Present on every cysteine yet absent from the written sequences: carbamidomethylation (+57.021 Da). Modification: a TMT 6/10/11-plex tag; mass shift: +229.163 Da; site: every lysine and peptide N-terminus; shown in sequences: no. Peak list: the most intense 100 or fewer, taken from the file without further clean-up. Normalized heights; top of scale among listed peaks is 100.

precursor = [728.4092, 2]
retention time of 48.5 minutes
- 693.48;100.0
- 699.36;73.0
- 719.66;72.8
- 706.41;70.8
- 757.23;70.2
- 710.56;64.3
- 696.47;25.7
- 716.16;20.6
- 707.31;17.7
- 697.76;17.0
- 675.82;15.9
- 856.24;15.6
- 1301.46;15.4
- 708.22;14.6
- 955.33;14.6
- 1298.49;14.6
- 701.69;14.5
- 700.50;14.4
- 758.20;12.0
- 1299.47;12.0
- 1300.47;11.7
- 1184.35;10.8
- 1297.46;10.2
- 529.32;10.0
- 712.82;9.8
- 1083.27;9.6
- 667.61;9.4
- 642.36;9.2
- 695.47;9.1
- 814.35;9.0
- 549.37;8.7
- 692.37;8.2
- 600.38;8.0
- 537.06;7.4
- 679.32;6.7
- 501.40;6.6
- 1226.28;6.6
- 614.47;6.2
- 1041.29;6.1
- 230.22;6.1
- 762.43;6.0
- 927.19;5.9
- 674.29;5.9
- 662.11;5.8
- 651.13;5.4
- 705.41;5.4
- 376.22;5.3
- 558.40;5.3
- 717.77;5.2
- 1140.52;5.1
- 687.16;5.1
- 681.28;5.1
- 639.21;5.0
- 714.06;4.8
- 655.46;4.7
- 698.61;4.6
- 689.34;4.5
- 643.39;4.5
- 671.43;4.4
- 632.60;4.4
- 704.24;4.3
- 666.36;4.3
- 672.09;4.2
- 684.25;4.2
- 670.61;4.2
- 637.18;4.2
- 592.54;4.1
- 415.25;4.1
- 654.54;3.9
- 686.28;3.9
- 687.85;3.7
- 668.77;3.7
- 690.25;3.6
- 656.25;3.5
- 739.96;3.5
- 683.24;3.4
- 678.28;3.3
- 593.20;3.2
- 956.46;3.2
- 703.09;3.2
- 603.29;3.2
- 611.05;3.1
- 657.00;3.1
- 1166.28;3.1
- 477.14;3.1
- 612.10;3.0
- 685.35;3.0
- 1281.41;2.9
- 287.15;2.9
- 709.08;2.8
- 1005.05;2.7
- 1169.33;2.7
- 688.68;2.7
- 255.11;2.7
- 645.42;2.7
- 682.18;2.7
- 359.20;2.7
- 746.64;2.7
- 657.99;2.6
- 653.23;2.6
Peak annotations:
699.36: y_6
814.35: y_7
287.15: b_1
415.25: b_2
529.32: b_3
642.36: b_4
757.23: b_5
856.24: b_6
955.33: b_7
1083.27: b_8
1184.35: b_9
1281.41: b_10
681.28: y_6-H2O
719.66: p-H2O++
643.39: b_4 iso1
700.50: y_6 iso1
758.20: b_5 iso1
956.46: b_7 iso1
Candidate: GQNLDVVQTPR
Certainty: 0.99
Elemental formula: C59[13C]4H107N18[15N]O20
Matched intensity: 32%
Bonds covered: 10 of 10
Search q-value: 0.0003
Source protein: Plexin-B1 (PLXNB1, O43157)
Position in protein: 1274-1284
Taxon: Homo sapiens
Observed mass: 1454.804 Da

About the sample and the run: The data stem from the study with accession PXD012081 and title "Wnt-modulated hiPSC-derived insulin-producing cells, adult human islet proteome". The sample was taken from Homo sapiens. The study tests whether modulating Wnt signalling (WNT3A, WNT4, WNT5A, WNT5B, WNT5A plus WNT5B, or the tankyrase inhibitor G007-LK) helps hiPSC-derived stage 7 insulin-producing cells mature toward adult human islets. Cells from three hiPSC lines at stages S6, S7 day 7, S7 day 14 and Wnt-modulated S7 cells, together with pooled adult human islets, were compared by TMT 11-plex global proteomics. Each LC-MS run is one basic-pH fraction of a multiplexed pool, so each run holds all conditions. Sample details: run type: fraction series; material: hiPSC-derived pancreatic endocrine cells and adult pancreatic islets (mixed in TMT pool); extract: basic pH reversed-phase peptide fraction. Enzymatic digestion was performed using trypsin. The mass spectrometer used was Orbitrap Fusion, with CID as the fragmentation method. MS2 resolution: low (0.5 m/z tolerance).